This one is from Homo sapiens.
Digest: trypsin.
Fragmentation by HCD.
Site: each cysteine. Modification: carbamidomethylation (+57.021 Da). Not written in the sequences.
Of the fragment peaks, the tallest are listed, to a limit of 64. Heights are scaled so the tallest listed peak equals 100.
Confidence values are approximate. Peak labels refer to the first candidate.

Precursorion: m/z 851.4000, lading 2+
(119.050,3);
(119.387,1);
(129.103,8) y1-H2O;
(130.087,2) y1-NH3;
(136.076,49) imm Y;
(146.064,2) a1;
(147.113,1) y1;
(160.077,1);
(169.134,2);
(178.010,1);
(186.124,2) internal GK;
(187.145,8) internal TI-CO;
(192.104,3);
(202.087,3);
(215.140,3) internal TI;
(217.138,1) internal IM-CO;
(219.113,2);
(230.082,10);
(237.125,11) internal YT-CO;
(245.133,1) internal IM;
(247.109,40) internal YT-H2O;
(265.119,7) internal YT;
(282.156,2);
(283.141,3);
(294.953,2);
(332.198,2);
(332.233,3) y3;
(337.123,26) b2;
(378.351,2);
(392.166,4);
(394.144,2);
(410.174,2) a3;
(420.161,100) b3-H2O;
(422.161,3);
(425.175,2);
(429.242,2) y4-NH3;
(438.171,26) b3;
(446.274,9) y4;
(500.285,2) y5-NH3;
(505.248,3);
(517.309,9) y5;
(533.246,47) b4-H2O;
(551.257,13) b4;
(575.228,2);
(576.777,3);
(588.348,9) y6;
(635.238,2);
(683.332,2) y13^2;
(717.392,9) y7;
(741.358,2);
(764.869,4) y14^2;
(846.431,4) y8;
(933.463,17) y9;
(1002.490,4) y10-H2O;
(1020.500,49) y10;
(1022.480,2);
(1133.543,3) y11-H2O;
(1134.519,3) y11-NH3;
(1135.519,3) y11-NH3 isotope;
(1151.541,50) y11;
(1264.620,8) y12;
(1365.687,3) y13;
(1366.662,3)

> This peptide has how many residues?
Number of residues: 15.

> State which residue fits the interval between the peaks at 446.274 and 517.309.
The peaks are 71.035 apart, matching alanine (A) with residue mass 71.037.

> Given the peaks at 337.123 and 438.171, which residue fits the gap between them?
They sit 101.048 apart, and that matches threonine (T) (residue mass 101.048).

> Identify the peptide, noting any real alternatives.
(ac)-MYTIMSSEEAANGKK, confident, 99%

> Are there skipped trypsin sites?
Number missed: 1, directly after K14.

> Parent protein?
CCR4-NOT transcription complex subunit 6 (CNOT6, Q9ULM6), residues 14 to 28.

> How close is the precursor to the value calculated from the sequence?
That is an error of +6.2 ppm, since the calculated m/z is 851.3948.